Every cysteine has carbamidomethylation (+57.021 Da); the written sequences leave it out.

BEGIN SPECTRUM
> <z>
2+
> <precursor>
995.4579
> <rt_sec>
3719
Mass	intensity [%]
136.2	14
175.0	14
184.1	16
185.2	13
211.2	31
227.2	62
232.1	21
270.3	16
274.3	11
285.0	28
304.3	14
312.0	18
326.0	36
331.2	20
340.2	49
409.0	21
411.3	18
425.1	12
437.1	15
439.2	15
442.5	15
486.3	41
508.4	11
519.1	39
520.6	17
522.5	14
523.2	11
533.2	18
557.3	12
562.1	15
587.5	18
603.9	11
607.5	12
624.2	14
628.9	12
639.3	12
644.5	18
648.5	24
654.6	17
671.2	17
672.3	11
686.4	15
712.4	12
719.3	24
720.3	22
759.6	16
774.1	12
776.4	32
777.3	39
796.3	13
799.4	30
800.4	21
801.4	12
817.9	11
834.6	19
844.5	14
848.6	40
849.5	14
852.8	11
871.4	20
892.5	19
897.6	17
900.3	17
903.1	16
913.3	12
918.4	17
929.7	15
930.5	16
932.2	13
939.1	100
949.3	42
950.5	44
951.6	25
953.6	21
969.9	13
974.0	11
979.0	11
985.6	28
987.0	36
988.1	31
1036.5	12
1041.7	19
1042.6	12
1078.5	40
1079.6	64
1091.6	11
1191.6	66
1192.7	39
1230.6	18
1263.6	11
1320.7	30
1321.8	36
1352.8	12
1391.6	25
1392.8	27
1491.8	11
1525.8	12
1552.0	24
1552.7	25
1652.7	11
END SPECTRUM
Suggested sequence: LPEVCAELETEAETNER [99%]
PTMs: only the fixed ones
Chemical formula: C81H132N22O34S
Measured neutral mass: 1988.901 Da
Order taken from the database: A12-E13, T14-N15
Peak labels:
y1: 175.0
b2: 211.2
y2: 304.3
b3: 340.2
a4: 411.3
b4: 439.2
y4: 519.1
y6: 719.3
y13²⁺: 776.4
b7: 799.4
y7: 848.6
y7 M+1: 849.5
y16²⁺: 939.1
y8: 949.3
y9: 1078.5
y10: 1191.6
y10 M+1: 1192.7
y11: 1320.7
y12: 1391.6
y12 M+1: 1392.8

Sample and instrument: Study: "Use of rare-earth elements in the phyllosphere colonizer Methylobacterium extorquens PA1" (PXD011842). Origin (species): Methylorubrum extorquens PA1. Experimental condition: strain: PA1; material: bacterial cells. The proteins were cleaved with trypsin. Setup: Orbitrap Fusion, HCD. Fragment masses are of low resolution, good to about 0.5 m/z.